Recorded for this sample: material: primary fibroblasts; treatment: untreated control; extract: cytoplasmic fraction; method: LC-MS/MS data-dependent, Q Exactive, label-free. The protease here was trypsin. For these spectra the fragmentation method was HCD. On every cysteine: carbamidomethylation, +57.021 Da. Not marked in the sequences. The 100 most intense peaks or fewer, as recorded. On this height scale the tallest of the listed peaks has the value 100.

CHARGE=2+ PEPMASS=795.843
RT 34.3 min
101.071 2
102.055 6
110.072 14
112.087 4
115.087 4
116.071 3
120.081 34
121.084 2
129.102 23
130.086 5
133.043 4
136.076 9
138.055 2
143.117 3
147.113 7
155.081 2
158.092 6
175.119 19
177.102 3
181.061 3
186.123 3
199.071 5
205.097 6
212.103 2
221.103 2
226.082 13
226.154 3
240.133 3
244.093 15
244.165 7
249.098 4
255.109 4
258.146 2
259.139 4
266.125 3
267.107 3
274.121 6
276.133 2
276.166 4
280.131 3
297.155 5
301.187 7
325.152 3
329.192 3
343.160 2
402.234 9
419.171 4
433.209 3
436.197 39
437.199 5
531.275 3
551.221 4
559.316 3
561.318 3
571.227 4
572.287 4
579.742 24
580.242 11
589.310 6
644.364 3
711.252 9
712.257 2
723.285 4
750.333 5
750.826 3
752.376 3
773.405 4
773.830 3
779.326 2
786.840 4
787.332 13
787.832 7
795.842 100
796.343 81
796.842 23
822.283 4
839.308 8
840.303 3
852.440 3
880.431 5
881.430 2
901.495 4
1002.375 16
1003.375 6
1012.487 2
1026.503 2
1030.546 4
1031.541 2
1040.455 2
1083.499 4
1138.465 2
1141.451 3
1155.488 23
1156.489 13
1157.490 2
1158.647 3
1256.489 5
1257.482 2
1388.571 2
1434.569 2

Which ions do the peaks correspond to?
y1 +R at 175.119, y2 +T at 276.166, y3 +C at 436.197, y4 +D at 551.221, y5 +C at 711.252, y6 +Q at 839.308, y7 +Y at 1002.375, y8^2 +R at 579.742, b2 +FG at 205.097, b4 +LD at 433.209, b5 +R at 589.310, b6 +Y at 752.376, b7 +Q at 880.431, b8 +C at 1040.455, b9 +D at 1155.488, y1-17 at 158.092, y2-17 at 259.139, y3-17 at 419.171, y6-17 at 822.283, y8-17 at 1141.451, y8-17^2 at 571.227, y9-17 at 1256.489, b5-17 at 572.287, b9-17 at 1138.465, a2 at 177.102, a7 at 852.440, parent-18^2 at 786.840, parent-17^2 at 787.332, parent^2 at 795.842, imm Q at 101.071, imm R-17 at 112.087, imm F at 120.081, imm C(cam) at 133.043, imm Y at 136.076, imm F isotope at 121.084, y3 isotope at 437.199, y8^2 isotope at 580.242, y5 isotope at 712.257, parent-17^2 isotope at 787.832, parent^2 isotope at 796.343, parent^2 2nd isotope at 796.842, b7 isotope at 881.430, y7 isotope at 1003.375, b9 isotope at 1156.489, b9 2nd isotope at 1157.490, y9-17 isotope at 1257.482

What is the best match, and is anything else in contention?
FGLDRYQCDCTR
Probability: 0.99

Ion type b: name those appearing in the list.
b2, b4, b5, b6, b7, b8 and b9.